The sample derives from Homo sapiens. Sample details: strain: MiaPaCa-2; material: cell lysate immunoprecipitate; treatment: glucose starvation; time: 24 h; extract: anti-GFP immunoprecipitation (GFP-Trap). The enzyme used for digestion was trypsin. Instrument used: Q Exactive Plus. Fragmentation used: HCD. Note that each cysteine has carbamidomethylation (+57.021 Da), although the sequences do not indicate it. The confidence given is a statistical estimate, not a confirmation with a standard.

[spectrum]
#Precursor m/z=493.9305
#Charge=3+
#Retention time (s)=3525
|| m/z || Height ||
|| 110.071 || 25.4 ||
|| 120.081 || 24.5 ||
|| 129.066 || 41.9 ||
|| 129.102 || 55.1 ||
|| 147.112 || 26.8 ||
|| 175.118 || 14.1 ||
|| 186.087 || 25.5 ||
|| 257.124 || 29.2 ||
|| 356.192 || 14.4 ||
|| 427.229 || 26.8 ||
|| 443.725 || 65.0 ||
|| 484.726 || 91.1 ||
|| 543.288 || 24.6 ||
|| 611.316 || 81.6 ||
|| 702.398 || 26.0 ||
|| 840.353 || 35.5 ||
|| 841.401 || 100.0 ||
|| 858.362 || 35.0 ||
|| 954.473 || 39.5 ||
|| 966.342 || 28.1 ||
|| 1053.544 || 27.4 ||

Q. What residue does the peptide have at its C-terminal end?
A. Lysine [K].

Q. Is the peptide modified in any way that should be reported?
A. No, there is none to report.

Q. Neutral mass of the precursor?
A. 1478.770 Da, which is the difference m/z − 1.00728 multiplied by 3.

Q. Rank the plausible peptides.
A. AGGAAVVITEPEHTK
Confidence in the match: almost certain

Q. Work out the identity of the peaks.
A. 841.40: y7, 611.32: y5, 129.10: y1-H2O, 129.07: b2, 954.47: y8, 257.12: b4, 1053.54: y9, 147.11: y1, 427.23: b6, 186.09: b3, 110.07: immonium H

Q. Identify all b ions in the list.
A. b2, b3, b4 and b6.

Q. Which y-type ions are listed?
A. y1, y5, y7, y8 and y9.